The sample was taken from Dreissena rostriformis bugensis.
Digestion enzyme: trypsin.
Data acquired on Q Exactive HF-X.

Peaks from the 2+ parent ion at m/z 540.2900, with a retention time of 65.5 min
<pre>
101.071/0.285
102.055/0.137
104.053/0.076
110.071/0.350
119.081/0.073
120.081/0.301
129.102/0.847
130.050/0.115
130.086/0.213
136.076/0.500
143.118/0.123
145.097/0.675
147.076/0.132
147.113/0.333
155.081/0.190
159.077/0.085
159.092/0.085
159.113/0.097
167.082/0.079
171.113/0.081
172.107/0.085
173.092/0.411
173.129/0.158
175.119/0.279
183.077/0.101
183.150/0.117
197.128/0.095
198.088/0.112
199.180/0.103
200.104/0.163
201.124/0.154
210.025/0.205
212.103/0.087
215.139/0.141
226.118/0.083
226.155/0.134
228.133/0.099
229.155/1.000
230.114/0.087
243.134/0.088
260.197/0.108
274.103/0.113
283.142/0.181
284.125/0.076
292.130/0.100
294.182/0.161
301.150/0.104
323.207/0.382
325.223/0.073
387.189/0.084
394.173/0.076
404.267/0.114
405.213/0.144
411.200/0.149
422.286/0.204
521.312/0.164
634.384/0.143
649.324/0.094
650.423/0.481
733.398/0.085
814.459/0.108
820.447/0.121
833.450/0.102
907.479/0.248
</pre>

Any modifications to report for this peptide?
Modifications to report: none.

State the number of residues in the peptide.
Peptide length = 10 residues.

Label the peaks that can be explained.
101.071 Q immonium | 102.055 E immonium | 120.081 F immonium | 129.102 y_1-H2O | 130.086 y_1-NH3 | 145.097 a_2 | 147.113 y_1 | 155.081 b_2-H2O | 173.092 b_2 | 274.103 int. SGE | 294.182 y_2 | 387.189 int. SGEI | 405.213 y_3-NH3 | 521.312 y_4 | 634.384 y_5 | 820.447 y_7 | 907.479 y_8

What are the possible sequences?
TASGEIVQFK
Certainty: 99%

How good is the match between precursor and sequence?
The deviation from the calculated m/z of 540.2902 is -0.4 ppm.